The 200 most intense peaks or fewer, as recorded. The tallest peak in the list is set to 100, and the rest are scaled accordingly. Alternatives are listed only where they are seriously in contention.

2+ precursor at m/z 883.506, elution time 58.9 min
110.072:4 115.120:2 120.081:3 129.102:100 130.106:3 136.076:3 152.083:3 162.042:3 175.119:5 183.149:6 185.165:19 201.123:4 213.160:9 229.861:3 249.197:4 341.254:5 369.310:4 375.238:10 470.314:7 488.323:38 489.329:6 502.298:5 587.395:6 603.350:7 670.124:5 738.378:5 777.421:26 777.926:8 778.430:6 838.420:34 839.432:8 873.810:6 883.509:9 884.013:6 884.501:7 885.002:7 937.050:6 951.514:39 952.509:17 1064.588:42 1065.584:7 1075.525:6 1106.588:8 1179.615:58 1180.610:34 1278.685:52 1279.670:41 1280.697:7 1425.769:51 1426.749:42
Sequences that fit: {"LVKFVDILTNWYVR": "almost certain, 99%"}
Chemical formula: C86H132N20O20
Calculated monoisotopic mass: 1764.9927 Da
Share of listed intensity explained: 49%
Bond coverage: 7 of 13
Source protein: Isoleucine--tRNA ligase, cytoplasmic (IARS1, P41252)
Species: Homo sapiens
Measured neutral mass: 1764.997 Da
Labelled peaks: 120.081 -> imm F, 136.076 -> imm Y, 175.119 -> y1, 185.165 -> a2, 213.160 -> b2, 341.254 -> b3, 375.238 -> int VKF, 470.314 -> b4-H2O, 488.323 -> b4, 489.329 -> b4 isotope, 587.395 -> b5, 777.421 -> y12++, 777.926 -> y12++ isotope, 778.430 -> y12++ 2nd isotope, 838.420 -> y6, 883.509 -> parent++, 884.013 -> parent++ isotope, 1064.588 -> y8, 1065.584 -> y8 isotope, 1179.615 -> y9, 1180.610 -> y9 isotope, 1278.685 -> y10

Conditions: The sample analysed here came from Homo sapiens. The protease here was trypsin. Fragmentation by HCD.